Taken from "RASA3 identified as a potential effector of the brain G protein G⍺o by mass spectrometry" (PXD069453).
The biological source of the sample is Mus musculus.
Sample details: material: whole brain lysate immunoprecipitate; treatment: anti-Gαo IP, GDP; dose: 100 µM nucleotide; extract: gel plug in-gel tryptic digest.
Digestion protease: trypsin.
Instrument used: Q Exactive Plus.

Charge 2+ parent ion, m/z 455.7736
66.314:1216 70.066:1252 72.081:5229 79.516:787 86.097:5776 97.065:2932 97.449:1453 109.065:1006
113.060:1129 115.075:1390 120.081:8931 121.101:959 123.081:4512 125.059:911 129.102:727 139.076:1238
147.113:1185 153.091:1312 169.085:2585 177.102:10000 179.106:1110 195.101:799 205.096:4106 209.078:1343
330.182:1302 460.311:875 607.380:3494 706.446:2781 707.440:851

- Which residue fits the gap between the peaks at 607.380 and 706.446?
  The residue matching the gap of 99.066 is valine (V), residue mass 99.068.

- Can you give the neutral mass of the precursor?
  909.533 Da = 2 × (m/z − 1.00728).

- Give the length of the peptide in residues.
  A total of 8 residues.

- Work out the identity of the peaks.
  y(1) +K = 147.113, y(4) +SLI = 460.311, y(5) +F = 607.380, y(6) +V = 706.446, b(2) +GF = 205.096, y(1)-18 = 129.102, a(2) = 177.102, Imm-V = 72.081, Imm-L/I = 86.097, Imm-F = 120.081

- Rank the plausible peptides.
  GFVFSLIK (prob. 99%)

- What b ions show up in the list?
  b2.

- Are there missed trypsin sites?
  No.

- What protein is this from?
  Dedicator of cytokinesis protein 7 (Dock7, Q8R1A4), residues 1087 to 1094.

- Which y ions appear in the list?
  y1, y4, y5 and y6.